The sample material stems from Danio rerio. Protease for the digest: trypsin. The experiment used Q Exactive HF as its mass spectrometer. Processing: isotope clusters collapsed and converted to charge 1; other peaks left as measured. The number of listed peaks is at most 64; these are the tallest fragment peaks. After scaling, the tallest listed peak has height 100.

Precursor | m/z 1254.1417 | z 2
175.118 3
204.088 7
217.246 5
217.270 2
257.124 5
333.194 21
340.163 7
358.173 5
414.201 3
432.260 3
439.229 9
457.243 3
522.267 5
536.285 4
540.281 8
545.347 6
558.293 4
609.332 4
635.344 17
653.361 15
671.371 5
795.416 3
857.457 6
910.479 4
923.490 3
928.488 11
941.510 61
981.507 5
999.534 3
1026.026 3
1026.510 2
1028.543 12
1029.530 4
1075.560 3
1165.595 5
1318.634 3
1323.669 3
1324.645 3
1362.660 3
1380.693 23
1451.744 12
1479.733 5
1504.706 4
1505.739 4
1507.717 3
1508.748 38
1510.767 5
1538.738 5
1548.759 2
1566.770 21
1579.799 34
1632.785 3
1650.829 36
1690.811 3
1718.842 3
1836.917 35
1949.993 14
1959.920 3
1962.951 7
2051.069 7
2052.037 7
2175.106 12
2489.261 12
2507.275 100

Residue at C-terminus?
It is lysine (K).

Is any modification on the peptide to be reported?
No modification to report.

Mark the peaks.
{"333.19": "y2 +WK", "432.26": "y3 +V", "545.35": "y4 +L", "941.51": "y8", "1028.54": "y9 +S", "1165.60": "y10 +H", "1323.67": "y12 +GT", "1380.69": "y13 +G", "1451.74": "y14 +A", "1508.75": "y15 +G", "1579.80": "y16 +A", "1650.83": "y17 +A", "1836.92": "y18 +W", "1949.99": "y19 +I", "2051.07": "y20 +T", "1026.03": "y20++", "1075.56": "y21++ +V", "257.12": "b3 +AGQ", "358.17": "b4 +T", "457.24": "b5 +V", "558.29": "b6 +T", "671.37": "b7 +I", "857.46": "b8 +W", "928.49": "b9 +A", "999.53": "b10 +A", "1479.73": "b16", "1566.77": "b17 +S", "1962.95": "b21", "2175.11": "b23 +LV", "923.49": "y8-H2O", "1362.66": "y13-H2O", "1632.79": "y17-H2O", "340.16": "b4-H2O", "439.23": "b5-H2O", "540.28": "b6-H2O", "653.36": "b7-H2O", "910.48": "b9-H2O", "981.51": "b10-H2O", "1324.65": "b15-H2O", "1548.76": "b17-H2O", "2507.28": "parent"}

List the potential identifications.
AGQTVTIWAAGAGGTHSPPSDLVWK
Match probability: 99%
Other contenders: -

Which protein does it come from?
Lamin A (lmna, B3DKC5), residues 509 to 533.